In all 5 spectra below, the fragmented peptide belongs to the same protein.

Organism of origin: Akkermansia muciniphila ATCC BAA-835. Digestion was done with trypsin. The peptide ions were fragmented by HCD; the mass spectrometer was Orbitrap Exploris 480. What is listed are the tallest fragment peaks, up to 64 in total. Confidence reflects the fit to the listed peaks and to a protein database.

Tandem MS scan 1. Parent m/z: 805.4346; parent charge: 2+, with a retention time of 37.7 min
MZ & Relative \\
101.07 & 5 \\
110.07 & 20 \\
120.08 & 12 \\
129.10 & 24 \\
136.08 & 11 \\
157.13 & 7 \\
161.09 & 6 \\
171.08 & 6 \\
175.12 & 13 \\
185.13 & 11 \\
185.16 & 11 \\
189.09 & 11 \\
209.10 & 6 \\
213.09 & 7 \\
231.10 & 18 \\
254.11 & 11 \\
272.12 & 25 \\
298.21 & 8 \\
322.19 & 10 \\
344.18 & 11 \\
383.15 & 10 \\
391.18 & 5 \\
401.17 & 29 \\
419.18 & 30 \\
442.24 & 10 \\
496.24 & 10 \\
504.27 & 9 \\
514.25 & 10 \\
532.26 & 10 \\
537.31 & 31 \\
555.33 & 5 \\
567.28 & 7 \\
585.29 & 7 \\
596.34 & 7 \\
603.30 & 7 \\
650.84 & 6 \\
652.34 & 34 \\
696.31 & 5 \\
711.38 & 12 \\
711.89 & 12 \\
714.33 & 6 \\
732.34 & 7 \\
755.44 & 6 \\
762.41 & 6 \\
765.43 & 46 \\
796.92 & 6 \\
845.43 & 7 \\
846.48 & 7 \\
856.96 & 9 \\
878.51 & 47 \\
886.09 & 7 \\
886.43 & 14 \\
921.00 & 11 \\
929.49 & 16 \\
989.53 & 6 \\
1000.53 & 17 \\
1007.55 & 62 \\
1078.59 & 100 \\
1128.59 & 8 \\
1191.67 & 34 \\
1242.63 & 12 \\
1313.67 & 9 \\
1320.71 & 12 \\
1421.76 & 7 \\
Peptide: STTELAELIDSKFR 0.90
Ions assigned:
175.12	y1
322.19	y2
537.31	y4
652.34	y5
765.43	y6
878.51	y7
1007.55	y8
1078.59	y9
1191.67	y10
596.34	y10++
1320.71	y11
1421.76	y12
711.38	y12++
189.09	b2
419.18	b4
532.26	b5
603.30	b6
732.34	b7
845.43	b8
171.08	b2-H2O
272.12	b3-H2O
401.17	b4-H2O
514.25	b5-H2O
585.29	b6-H2O
714.33	b7-H2O
161.09	a2
391.18	a4
504.27	a5
796.92	precursor-NH3++
157.13	internal-LA-CO
185.13	internal-LA
213.09	internal-TE-H2O
231.10	internal-TE
344.18	internal-TEL
120.08	Imm-F
711.89	y12++ isotope

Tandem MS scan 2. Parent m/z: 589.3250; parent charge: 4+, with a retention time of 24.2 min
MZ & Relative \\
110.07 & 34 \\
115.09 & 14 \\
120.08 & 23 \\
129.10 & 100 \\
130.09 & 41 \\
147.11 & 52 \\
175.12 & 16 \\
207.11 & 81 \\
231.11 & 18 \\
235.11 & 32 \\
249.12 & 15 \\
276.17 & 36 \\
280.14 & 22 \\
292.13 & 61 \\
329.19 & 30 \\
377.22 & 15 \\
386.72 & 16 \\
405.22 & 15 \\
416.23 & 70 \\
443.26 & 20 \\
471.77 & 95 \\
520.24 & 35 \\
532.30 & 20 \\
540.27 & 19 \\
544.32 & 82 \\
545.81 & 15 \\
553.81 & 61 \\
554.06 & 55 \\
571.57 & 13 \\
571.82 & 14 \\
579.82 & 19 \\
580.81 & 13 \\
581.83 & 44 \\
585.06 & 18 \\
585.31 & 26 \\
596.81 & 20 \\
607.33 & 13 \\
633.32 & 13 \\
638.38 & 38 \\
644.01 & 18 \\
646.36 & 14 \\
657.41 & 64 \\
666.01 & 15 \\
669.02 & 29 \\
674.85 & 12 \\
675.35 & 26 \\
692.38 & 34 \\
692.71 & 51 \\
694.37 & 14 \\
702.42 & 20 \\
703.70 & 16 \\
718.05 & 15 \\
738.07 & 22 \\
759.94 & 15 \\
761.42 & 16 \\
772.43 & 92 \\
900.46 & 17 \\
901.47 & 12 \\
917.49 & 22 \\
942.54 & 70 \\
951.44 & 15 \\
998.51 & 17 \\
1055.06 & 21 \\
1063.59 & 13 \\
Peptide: AAHKQNWDKIVGVYRDGGLVK 0.99
Ions assigned:
147.11	y1
1063.59	y10
532.30	y10++
581.83	y11++
638.38	y12++
702.42	y13++
759.94	y14++
692.38	y18+++
738.07	y19+++
553.81	y19++++
571.57	y20++++
280.14	b3
951.44	b8
540.27	b9++
596.81	b10++
998.51	b18++
666.01	b18+++
1055.06	b19++
703.70	b19+++
129.10	y1-H2O
130.09	y1-NH3
901.47	y16-NH3++
115.09	a2
585.06	precursor-NH3++++
110.07	Imm-H
554.06	y19++++ isotope
571.82	y20++++ isotope
585.31	precursor-NH3++++ isotope
Likely co-fragmented peptide: SFGLDIKSPGR [z=2] - y1 175.12, b2 235.11, b3 292.13, y3 329.19, b4 405.22, y4 416.23, b5 520.24, y5 544.32, b6 633.32, y6 657.41, b7 761.42, y7 772.43, y9 942.54

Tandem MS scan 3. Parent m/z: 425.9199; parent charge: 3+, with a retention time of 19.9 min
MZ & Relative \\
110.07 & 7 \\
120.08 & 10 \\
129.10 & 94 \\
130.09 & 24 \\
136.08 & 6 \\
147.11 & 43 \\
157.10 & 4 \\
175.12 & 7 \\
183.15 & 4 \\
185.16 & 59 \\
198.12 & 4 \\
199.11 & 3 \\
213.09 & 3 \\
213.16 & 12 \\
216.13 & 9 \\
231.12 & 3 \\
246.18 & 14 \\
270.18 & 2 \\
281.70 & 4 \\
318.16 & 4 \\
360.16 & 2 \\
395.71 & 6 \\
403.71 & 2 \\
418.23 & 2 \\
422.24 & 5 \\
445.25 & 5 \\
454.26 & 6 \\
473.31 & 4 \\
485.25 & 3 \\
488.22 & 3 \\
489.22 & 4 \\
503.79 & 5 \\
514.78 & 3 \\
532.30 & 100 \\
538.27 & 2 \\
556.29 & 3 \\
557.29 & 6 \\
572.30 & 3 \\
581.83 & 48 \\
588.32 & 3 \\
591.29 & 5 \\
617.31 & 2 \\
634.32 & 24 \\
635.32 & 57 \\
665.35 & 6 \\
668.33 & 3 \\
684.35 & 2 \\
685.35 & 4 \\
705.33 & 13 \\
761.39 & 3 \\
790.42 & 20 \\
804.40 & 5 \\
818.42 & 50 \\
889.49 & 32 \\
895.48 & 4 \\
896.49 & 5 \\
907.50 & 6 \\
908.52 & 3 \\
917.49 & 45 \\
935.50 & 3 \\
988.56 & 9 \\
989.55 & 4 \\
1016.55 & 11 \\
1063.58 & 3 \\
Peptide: IVGVYRDGGLVK 0.99
Ions assigned:
147.11	y1
246.18	y2
473.31	y5
907.50	y8
454.26	y8++
503.79	y9++
1063.58	y10
532.30	y10++
581.83	y11++
213.16	b2
270.18	b3
917.49	b9
129.10	y1-H2O
130.09	y1-NH3
889.49	y8-H2O
445.25	y8-H2O++
988.56	y9-H2O
989.55	y9-NH3
185.16	a2
157.10	internal-VG
136.08	Imm-Y

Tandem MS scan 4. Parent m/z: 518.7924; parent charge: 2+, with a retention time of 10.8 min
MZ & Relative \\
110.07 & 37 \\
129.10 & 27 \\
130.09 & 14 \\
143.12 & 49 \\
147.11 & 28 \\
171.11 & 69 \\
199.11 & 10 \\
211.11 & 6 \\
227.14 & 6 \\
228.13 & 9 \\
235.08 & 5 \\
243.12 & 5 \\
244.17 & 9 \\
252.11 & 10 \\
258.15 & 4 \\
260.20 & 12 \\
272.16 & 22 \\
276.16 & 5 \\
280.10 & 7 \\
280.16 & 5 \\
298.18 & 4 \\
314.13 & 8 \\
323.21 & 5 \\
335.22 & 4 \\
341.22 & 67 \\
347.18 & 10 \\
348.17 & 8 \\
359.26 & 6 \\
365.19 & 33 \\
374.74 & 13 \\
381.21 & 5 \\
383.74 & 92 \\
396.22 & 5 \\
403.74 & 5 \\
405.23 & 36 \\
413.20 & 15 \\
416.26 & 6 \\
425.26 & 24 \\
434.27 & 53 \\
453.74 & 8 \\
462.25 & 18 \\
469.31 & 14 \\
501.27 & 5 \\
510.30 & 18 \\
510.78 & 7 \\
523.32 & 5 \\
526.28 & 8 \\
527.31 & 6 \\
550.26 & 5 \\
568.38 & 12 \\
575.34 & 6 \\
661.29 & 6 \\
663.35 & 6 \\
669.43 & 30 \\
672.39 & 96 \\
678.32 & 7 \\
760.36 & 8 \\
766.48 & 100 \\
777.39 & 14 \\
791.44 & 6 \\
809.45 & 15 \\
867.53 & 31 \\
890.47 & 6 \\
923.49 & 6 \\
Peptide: INHPSEVLK 0.99
Ions assigned:
147.11	y1
260.20	y2
359.26	y3
575.34	y5
672.39	y6
809.45	y7
405.23	y7++
923.49	y8
228.13	b2
365.19	b3
678.32	b6
777.39	b7
890.47	b8
129.10	y1-H2O
130.09	y1-NH3
791.44	y7-H2O
396.22	y7-H2O++
453.74	y8-NH3++
211.11	b2-NH3
347.18	b3-H2O
348.17	b3-NH3
661.29	b6-NH3
760.36	b7-NH3
314.13	internal-PSE
413.20	internal-PSEV
526.28	internal-PSEVL
110.07	Imm-H

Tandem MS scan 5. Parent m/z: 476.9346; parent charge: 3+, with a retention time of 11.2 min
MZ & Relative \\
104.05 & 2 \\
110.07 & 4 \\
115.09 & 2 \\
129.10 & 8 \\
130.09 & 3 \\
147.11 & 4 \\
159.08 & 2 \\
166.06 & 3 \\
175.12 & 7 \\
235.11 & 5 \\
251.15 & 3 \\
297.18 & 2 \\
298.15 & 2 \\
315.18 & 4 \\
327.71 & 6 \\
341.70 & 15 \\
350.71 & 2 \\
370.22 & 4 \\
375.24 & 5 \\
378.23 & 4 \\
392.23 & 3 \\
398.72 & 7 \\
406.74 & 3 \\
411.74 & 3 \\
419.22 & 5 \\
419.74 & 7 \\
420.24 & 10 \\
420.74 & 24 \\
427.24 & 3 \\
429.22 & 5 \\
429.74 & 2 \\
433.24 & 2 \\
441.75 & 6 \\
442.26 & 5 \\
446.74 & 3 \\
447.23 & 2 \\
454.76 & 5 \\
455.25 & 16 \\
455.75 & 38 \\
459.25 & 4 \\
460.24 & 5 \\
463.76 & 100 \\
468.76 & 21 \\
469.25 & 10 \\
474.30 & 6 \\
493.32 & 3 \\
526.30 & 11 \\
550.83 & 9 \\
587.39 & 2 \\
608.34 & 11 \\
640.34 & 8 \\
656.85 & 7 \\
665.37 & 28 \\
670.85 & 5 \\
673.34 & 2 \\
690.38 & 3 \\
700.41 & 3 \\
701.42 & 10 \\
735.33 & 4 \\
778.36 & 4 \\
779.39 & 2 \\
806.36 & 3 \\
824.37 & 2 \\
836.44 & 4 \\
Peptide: VNDDRKNIVLSR 0.99
Ions assigned:
175.12	y1
375.24	y3
474.30	y4
587.39	y5
493.32	y8++
550.83	y9++
608.34	y10++
665.37	y11++
656.85	y11-NH3++
469.25	b8-H2O++

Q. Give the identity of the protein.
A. 30S ribosomal protein S1 (Amuc_0247, B2UME1).

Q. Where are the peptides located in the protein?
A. STTELAELIDSKFR (2-15), AAHKQNWDKIVGVYRDGGLVK (84-104), IVGVYRDGGLVK (93-104), VNDDRKNIVLSR (153-164), INHPSEVLK (396-404).

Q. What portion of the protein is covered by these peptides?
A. 10% of the protein: 56 of 562 residues.